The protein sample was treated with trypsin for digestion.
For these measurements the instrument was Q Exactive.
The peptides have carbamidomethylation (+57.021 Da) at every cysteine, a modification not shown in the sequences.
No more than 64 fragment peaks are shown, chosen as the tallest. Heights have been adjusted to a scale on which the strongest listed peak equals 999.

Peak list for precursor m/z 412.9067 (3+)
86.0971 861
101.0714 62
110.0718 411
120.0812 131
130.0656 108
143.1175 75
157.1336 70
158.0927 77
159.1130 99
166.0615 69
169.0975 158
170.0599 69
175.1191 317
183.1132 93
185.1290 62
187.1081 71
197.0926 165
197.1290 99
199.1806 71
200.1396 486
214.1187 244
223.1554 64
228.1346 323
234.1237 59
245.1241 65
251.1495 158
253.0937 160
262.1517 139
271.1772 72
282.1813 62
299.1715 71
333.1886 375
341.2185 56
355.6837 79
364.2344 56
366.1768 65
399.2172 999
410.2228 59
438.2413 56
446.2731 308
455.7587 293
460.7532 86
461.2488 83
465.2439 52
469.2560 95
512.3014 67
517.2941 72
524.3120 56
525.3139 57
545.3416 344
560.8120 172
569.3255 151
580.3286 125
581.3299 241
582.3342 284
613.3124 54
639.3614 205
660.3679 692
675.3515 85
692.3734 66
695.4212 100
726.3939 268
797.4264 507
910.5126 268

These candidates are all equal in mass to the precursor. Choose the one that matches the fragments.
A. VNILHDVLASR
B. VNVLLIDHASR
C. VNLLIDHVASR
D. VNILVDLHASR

Choose A, VNILHDVLASR. Series b and y, matched ions: 14 for A, 6 for B, 10 for C and 10 for D.

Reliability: very high, 99%
Identified fragments: {"399.2172": "y7(2+)", "86.0971": "imm(L/I)", "660.3679": "y6", "797.4264": "y7", "200.1396": "int(NI-28)", "110.0718": "imm(H)", "333.1886": "y3", "545.3416": "y5", "228.1346": "int(NI)", "175.1191": "y1", "446.2731": "y4", "455.7587": "y8(2+)", "910.5126": "y8", "214.1187": "b2", "560.8120": "y10-17(2+)", "197.0926": "b2-17", "253.0937": "int(HD)", "251.1495": "int(LH)", "569.3255": "y10(2+)", "262.1517": "y2", "675.3515": "b6-17", "158.0927": "y1-17", "157.1336": "int(LA-28)", "512.3014": "y9(2+)", "692.3734": "b6", "366.1768": "int(LHD)", "245.1241": "y2-17", "223.1554": "int(LH-28)", "185.1290": "int(LA)", "364.2344": "int(ILH)", "341.2185": "int(NIL)", "465.2439": "int(LHDV)"}